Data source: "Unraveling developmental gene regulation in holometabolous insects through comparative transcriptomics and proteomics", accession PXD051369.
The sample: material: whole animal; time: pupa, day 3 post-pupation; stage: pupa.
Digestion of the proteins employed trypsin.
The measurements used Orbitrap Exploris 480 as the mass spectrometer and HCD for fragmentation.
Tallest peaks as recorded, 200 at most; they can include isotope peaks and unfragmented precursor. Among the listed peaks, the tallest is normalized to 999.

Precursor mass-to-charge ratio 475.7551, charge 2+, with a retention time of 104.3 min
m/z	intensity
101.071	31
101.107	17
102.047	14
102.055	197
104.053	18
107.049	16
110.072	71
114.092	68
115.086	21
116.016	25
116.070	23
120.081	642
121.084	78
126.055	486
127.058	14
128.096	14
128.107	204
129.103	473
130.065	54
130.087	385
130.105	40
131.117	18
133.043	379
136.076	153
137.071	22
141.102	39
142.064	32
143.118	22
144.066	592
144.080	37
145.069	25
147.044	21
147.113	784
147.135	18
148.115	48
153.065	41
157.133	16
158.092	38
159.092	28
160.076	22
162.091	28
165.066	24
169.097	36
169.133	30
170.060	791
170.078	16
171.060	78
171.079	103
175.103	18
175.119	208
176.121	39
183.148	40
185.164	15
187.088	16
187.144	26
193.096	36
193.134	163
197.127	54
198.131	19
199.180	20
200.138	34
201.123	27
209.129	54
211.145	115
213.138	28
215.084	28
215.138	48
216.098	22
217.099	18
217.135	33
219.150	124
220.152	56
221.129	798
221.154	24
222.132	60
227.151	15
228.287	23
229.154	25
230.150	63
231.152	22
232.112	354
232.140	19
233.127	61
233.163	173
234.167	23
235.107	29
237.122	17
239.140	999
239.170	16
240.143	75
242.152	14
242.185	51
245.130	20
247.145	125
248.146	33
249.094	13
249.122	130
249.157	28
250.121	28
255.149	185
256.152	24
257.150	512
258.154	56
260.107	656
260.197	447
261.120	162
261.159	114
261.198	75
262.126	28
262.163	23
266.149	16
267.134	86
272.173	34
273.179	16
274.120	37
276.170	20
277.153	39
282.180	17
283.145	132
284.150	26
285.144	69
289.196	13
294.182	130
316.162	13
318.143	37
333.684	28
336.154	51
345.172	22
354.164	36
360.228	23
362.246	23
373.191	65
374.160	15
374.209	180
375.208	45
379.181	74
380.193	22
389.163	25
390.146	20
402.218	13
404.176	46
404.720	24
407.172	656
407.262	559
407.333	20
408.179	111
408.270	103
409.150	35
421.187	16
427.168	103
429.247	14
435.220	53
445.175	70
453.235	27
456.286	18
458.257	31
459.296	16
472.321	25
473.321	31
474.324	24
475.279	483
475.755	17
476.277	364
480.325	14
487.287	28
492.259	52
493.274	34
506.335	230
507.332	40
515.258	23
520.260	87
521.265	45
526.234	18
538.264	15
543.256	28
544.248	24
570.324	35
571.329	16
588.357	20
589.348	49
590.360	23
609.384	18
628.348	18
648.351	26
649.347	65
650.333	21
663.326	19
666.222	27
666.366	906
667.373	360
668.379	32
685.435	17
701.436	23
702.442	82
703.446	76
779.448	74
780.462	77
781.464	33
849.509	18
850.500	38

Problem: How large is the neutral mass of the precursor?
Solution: 949.496 Da, which is the difference m/z − 1.00728 multiplied by 2.

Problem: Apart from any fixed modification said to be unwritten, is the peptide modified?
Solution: Yes. Present: acetylation on the N-terminus and carbamidomethylation on C3.

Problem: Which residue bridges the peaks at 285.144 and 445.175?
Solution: Measured gap 160.031 versus residue mass 160.031: a match to cysteine (C) with carbamidomethylation.

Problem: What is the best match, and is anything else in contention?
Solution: [Acetyl]-EIC[Carbamidomethyl]VFLK
Est. probability: 0.85

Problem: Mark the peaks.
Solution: 101.107 is K immonium | 102.055 is E immonium | 120.081 is F immonium | 121.084 is F immonium M+1 | 129.103 is y1-H2O | 130.087 is y1-NH3 | 130.105 is y1-H2O M+1 | 133.043 is C(cam) immonium | 144.066 is a1 | 145.069 is a1 M+1 | 147.113 is y1 | 148.115 is y1 M+1 | 242.185 is y2-H2O | 257.150 is a2 | 258.154 is a2 M+1 | 260.197 is y2 | 261.198 is y2 M+1 | 267.134 is b2-H2O | 285.144 is b2 | 333.684 is y5++ | 360.228 is internal VFL | 373.191 is internal IC[Carbamidomethyl]V | 407.172 is internal C[Carbamidomethyl]VF | 407.262 is y3 | 408.179 is internal C[Carbamidomethyl]VF M+1 | 427.168 is b3-H2O | 445.175 is b3 | 475.755 is precursor++ | 506.335 is y4 | 520.260 is internal IC[Carbamidomethyl]VF | 521.265 is internal IC[Carbamidomethyl]VF M+1 | 526.234 is b4-H2O | 544.248 is b4 | 649.347 is y5-NH3 | 666.366 is y5 | 667.373 is y5 M+1 | 668.379 is y5 M+2 | 779.448 is y6

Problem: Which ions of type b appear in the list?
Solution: b2, b3 and b4.

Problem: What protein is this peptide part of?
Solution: BmP109 (692367, O15997), residues 706 to 712; number of other genes with the same peptide: 1.

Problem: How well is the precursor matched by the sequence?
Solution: Computed m/z 475.7544, giving +1.4 ppm error.

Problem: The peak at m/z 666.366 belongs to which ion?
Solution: m/z 666.366, ion y5, the last 5 residues (CVFLK), charge 1+.